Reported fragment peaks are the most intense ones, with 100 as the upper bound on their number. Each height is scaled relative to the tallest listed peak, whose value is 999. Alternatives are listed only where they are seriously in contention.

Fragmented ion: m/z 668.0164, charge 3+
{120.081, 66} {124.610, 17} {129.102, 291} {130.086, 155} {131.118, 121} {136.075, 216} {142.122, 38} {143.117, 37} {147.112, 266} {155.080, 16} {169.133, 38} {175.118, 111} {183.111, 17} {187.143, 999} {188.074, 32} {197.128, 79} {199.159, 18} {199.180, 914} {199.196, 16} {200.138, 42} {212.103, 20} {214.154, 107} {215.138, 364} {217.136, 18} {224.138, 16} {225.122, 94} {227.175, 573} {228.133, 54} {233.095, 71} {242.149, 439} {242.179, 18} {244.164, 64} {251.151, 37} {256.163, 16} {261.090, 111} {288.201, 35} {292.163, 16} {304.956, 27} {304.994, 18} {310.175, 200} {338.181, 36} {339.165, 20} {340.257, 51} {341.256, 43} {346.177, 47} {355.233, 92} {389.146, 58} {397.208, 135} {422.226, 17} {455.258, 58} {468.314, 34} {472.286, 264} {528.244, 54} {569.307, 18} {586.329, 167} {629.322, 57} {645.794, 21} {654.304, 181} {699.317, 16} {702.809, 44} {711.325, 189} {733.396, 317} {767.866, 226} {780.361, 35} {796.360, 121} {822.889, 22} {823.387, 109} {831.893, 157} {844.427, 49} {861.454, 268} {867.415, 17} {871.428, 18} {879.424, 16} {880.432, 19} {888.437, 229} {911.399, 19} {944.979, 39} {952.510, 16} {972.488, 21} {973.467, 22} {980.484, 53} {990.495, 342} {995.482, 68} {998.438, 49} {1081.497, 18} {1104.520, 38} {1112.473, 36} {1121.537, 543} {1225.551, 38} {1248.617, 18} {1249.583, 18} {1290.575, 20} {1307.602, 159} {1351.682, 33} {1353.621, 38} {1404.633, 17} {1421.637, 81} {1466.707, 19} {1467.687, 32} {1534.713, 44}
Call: LLLQINPEREPGNMSYK (secure)
Modifications: none
Matched intensity: 44%
Bond coverage: 13 of 16
Source protein: Huntingtin (Htt, P42859)
Protein positions: 2574-2590
Organism: Mus musculus
Assigned peaks:
129.102 y1-H2O
130.086 y1-NH3
136.075 imm(Y)
147.112 y1
199.180 a2
227.175 b2
292.163 y2-H2O
310.175 y2
340.257 b3
355.233 int(LLQ)
397.208 y3
468.314 b4
528.244 y4
645.794 y11-NH3++
654.304 y11++
699.317 y6
702.809 y12-NH3++
711.325 y12++
767.866 y13++
796.360 y7
822.889 y14-H2O++
823.387 y14-NH3++
831.893 y14++
879.424 y15-H2O++
888.437 y15++
944.979 y16++
1081.497 y9
1290.575 y11-NH3
1307.602 y11
1404.633 y12-NH3
1421.637 y12
1534.713 y13
Looks chimeric with: TIMEQFNPSLR, 2+, precursor 668.34. Ions: y1 175.118, b2 215.138, y2 288.201, b3 346.177, y4 472.286, y5 586.329, y6 733.396, y7 861.454, y8 990.495, y9 1121.537

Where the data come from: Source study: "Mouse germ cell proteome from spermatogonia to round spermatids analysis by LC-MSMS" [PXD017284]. Source species: Mus musculus. Sample details: material: male germ cells; fraction: fraction 4. Cleavage enzyme: trypsin. Instrument: Q Exactive HF (fragmentation by HCD).